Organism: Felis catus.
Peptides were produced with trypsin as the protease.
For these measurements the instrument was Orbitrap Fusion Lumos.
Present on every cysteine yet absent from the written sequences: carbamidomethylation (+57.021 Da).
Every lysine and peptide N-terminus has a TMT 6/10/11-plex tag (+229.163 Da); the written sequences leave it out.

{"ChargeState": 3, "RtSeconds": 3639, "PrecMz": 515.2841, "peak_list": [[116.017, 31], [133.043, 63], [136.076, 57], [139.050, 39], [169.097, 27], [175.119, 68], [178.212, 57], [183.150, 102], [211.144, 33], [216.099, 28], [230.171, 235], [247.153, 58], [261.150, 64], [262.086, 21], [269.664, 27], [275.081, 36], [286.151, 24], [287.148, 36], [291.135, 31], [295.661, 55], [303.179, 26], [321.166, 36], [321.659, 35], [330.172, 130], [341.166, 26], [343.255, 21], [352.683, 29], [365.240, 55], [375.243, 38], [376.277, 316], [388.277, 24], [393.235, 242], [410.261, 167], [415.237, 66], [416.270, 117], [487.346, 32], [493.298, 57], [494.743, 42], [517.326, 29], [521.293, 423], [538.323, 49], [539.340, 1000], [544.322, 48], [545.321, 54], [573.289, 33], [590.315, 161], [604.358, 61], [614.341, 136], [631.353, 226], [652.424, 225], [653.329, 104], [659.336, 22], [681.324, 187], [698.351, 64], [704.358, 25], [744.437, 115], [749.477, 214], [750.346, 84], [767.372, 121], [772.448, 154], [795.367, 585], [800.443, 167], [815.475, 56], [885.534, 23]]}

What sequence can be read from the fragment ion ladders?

The precursor is at m/z 515.2841, its charge is 3+, and its neutral mass is 1542.830 Da.

y ions read from the C-terminal end; the starting point is water plus a proton (19.018):
y1 376.277: +357.259 = K(+229.16)
y2 539.340: +163.063 = Y
y3 652.424: +113.084 = L/I
y4 749.477: +97.053 = P
Gap between the last y ion and the whole peptide (MH+): 794.36 = an unassigned stretch

The b ions, taken from the N-terminus, build up from a proton (1.007):
b1 393.235: +392.228 = Y with the terminal +229.16
b2 521.293: +128.058 = Q
b3 681.324: +160.031 = C(+57.02)
b4 795.367: +114.043 = N

The peptide comes out as YQCNPLYK, calculated mass 1542.827 Da. Note that the steps do not separate L from I.

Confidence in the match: very high, 99%
Peak annotations:
133.043 imm(C(cam))
136.076 imm(Y)
183.150 internal-PL-CO
211.144 internal-PL
230.171 tag ion
275.081 internal-CN
365.240 a1
375.243 y4^2
376.277 y1
393.235 b1
493.298 a2
521.293 b2
539.340 y2
652.424 y3
653.329 a3
681.324 b3
749.477 y4
767.372 a4
795.367 b4